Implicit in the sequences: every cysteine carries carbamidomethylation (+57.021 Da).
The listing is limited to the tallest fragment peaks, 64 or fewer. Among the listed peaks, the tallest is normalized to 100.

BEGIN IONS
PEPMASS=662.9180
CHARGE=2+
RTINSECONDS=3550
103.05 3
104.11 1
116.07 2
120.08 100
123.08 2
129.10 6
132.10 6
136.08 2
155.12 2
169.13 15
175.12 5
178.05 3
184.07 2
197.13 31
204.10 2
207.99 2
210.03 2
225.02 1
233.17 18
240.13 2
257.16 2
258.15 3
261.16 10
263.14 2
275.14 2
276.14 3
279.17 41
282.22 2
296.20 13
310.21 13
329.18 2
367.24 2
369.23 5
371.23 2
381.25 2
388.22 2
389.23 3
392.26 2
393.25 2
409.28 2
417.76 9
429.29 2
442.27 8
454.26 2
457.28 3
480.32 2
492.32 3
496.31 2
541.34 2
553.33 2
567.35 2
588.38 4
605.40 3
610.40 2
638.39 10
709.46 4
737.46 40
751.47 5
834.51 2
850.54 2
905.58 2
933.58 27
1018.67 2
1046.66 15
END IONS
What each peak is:
- 132.10: y1+
- 279.17: y2+
- 392.26: y3+
- 588.38: y5+
- 258.15: b2+
- 371.23: b3+
- 442.27: b4+
- 638.39: b6+
- 737.46: b7+
- 369.23: b7++
- 834.51: b8+
- 417.76: b8++
- 933.58: b9+
- 1046.66: b10+
- 261.16: y2-H2O+
- 240.13: b2-H2O+
- 709.46: a7+
- 905.58: a9+
- 1018.67: a10+
- 169.13: internal PV-CO
- 197.13: internal PV
- 296.20: internal PVV
- 310.21: internal PVI
- 367.24: internal APVV
- 381.25: internal LAPV
- 393.25: internal PVVP
- 409.28: internal VPVI
- 457.28: internal PVIF
- 492.32: internal PVVPV
- 605.40: internal PVVPVI
- 120.08: imm(F)
Putative peptide: KELAPVVPVIFI (very strong, 99%)
Modified residues: none; Chemical formula: C66H109N13O15; Mass error: +3.6 ppm; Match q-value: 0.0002; Order not shown by the fragments: K1-E2, P5-V6

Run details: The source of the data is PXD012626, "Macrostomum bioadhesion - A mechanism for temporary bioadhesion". Sample source (organism): Macrostomum lignano. Recorded for this sample: strain: DV1; material: tail tissue; extract: deglycosylated. Proteolytic enzyme: Lys-N. How were the spectra acquired? On Q Exactive, using HCD.